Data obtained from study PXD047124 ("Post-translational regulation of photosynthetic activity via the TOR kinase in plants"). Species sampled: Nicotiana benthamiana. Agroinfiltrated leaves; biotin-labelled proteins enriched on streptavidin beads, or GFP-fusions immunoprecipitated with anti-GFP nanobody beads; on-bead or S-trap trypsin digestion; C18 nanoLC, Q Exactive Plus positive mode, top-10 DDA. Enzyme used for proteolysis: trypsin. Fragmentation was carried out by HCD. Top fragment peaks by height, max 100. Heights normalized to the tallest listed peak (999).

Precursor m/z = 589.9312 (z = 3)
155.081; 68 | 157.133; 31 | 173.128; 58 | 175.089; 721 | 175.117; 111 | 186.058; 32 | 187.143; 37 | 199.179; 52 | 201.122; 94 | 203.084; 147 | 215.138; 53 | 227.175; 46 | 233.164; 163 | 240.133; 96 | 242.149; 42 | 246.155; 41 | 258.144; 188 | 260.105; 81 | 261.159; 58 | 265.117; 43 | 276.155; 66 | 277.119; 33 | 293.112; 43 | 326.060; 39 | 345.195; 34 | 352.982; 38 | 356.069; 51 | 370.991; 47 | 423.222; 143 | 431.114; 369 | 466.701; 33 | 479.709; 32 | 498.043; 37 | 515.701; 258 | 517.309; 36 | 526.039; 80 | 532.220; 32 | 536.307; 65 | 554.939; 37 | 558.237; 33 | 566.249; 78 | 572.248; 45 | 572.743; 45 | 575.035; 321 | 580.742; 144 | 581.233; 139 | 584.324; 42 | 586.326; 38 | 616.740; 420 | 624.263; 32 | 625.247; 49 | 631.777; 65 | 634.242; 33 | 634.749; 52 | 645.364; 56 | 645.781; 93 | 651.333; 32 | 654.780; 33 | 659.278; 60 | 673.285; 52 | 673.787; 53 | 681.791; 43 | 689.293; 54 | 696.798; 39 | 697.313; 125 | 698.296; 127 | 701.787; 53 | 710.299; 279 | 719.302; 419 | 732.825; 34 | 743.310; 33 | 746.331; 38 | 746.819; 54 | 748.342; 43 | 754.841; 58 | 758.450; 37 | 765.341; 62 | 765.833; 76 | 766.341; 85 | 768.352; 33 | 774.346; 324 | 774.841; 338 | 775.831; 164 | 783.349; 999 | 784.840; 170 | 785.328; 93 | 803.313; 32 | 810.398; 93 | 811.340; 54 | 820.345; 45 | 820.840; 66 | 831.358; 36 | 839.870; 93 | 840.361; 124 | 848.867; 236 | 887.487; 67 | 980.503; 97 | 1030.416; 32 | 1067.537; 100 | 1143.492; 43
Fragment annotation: [(276.155, "y2"), (423.222, "y3"), (536.307, "y4"), (803.313, "y6"), (698.296, "y11²⁺"), (754.841, "y12²⁺"), (783.349, "y13²⁺"), (848.867, "y14²⁺"), (566.249, "y14³⁺"), (203.084, "b2"), (260.105, "b3"), (258.144, "y2-H2O"), (624.263, "y10-NH3²⁺"), (746.331, "y12-NH3²⁺"), (774.346, "y13-H2O²⁺"), (774.841, "y13-NH3²⁺"), (839.870, "y14-H2O²⁺"), (840.361, "y14-NH3²⁺"), (175.089, "a2")]
Proposed peptides:
* AMGIMNSFINDIFEK, carrying a calcium ion in place of two protons (+37.947 Da) at an undetermined site (prob. 90%)